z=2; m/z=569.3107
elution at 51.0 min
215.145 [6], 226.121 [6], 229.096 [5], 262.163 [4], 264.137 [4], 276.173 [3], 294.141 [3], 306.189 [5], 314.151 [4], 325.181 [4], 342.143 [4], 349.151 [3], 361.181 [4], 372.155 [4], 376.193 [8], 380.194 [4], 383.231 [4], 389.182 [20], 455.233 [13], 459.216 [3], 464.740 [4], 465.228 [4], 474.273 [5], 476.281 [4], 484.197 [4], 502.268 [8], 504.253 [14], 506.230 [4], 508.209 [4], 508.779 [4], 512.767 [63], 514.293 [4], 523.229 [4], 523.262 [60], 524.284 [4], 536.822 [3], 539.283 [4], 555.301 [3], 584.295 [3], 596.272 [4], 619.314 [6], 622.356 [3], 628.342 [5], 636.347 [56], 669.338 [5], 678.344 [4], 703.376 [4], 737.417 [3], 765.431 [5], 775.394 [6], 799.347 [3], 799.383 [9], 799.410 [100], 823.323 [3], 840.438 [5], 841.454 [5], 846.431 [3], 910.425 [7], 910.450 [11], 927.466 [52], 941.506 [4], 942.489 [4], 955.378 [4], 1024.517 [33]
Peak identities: {"y3 +NSR": 376.193, "y4 +F": 523.262, "y5 +I": 636.347, "y6 +Y": 799.410, "y7 +Q": 927.466, "y8 +P": 1024.517, "y8^2": 512.767, "b4": 502.268, "y4-NH3": 506.230, "y5-NH3": 619.314, "y7-NH3": 910.450, "y7-H2O^2": 455.233, "y8-NH3^2": 504.253, "a4": 474.273, "internal-FNS": 349.151, "internal-PQY": 389.182}
Proposed sequence: LPQYIFNSR
Match confidence: 0.99
Modifications: none
Molecular formula: C53H80N14O14
Theoretical neutral mass: 1136.5978 Da
Precursor mass error: +7.9 ppm
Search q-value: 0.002
From protein: Eukaryotic translation initiation factor 5B (EIF5B, O60841)
Residues: 1097-1105
Protein's organism: Homo sapiens
Neutral mass: 1136.607 Da
Termini: one end was not made by the enzyme
Order taken from the database: N7-R9

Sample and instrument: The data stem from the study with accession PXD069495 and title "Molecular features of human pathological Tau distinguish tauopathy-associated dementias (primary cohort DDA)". Taxonomy: Homo sapiens. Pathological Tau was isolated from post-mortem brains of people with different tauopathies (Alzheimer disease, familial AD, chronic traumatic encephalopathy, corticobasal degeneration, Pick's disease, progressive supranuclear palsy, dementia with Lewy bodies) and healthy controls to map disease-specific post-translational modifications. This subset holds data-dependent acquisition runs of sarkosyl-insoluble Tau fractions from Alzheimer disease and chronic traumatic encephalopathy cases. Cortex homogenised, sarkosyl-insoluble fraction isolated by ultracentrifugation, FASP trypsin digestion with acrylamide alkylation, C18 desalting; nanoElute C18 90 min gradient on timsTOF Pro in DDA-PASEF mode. Sample conditions: material: cerebral cortex; clinical group: chronic traumatic encephalopathy; extract: sarkosyl-insoluble fraction. The peptides come from proteins digested with trypsin. MS/MS acquired on timsTOF Pro.